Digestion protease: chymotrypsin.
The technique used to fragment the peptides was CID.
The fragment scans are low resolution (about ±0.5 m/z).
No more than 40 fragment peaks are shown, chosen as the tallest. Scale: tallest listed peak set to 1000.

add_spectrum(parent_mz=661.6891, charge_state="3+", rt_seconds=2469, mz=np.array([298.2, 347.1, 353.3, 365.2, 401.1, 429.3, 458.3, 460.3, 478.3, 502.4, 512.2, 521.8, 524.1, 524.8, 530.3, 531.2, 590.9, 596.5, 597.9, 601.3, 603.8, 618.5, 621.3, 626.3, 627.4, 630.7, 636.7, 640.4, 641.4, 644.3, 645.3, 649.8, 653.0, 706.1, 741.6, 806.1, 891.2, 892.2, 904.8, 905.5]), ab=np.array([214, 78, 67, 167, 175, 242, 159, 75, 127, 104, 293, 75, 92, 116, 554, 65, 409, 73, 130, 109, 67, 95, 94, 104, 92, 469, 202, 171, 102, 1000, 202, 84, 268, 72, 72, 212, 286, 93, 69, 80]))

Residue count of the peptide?
Residues: 18.

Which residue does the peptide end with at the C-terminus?
That is arginine (R).

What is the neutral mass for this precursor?
Result 1982.045 Da; calc: (m/z − 1.00728) × 3.

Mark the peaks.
{"b5": 502.4, "y9^2": 521.8, "y5": 601.3, "b17^3": 603.8, "y12^2": 706.1, "y13^2": 741.6, "y14^2 or b15^2": 806.1, "y16^2": 891.2, "b17^2": 904.8}

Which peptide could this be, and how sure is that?
  TTGLEAPRDLEAKEVTPR, 99%

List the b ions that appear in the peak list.
b5 and b17.